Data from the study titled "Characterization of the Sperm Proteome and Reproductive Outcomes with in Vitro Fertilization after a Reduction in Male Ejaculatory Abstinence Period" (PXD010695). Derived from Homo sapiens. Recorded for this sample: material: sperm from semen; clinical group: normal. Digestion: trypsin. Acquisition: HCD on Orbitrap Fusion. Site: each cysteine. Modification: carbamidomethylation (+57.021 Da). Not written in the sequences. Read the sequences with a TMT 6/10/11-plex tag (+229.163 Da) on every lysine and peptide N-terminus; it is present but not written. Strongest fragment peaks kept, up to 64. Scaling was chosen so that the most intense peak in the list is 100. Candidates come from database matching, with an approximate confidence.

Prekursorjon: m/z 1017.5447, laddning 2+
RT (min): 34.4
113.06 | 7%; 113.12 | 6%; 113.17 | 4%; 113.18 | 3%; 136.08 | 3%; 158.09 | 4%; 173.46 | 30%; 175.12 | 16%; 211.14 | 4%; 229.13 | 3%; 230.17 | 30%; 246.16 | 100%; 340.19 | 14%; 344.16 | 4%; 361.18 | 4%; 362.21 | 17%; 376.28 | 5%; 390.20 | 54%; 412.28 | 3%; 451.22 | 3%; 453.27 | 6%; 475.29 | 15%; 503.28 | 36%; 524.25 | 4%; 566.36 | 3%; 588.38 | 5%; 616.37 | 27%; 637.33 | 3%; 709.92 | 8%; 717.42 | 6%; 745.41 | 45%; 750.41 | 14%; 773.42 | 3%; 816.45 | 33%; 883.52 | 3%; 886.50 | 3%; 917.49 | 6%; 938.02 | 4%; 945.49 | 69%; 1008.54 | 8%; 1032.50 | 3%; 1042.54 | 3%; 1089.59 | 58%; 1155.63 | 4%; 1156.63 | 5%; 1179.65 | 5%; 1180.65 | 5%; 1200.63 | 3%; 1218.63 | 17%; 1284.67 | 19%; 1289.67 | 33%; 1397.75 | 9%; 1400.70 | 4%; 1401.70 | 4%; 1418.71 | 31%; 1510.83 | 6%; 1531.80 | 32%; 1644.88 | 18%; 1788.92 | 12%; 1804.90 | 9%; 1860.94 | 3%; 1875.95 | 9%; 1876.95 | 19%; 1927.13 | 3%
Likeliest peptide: CIIEAEPLEIIYDAR
Confidence: 99%
Modifications: only the fixed ones
Monoisotopic mass: 2033.0706 Da
Matched intensity: 85%
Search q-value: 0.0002
Organism: Homo sapiens
Assignments:
* 136.08 = Imm-Y
* 158.09 = y1-NH3
* 175.12 = y1
* 211.14 = PL internal
* 229.13 = y2-NH3
* 230.17 = whole tag
* 246.16 = y2
* 340.19 = EPL internal
* 344.16 = y3-NH3
* 361.18 = y3
* 362.21 = a1
* 390.20 = b1
* 453.27 = PLEI internal
* 475.29 = a2
* 503.28 = b2
* 524.25 = y4
* 566.36 = PLEII internal
* 588.38 = a3
* 616.37 = b3
* 637.33 = y5
* 717.42 = a4
* 745.41 = b4
* 750.41 = y6
* 816.45 = b5
* 917.49 = a6
* 945.49 = b6
* 1008.54 = prec-H2O²⁺
* 1042.54 = b7
* 1089.59 = y9
* 1155.63 = b8
* 1156.63 = b8 iso1
* 1200.63 = y10-H2O
* 1218.63 = y10
* 1284.67 = b9
* 1289.67 = y11
* 1397.75 = b10
* 1400.70 = y12-H2O
* 1401.70 = y12-H2O iso1
* 1418.71 = y12
* 1510.83 = b11
* 1531.80 = y13
* 1644.88 = y14
* 1788.92 = b13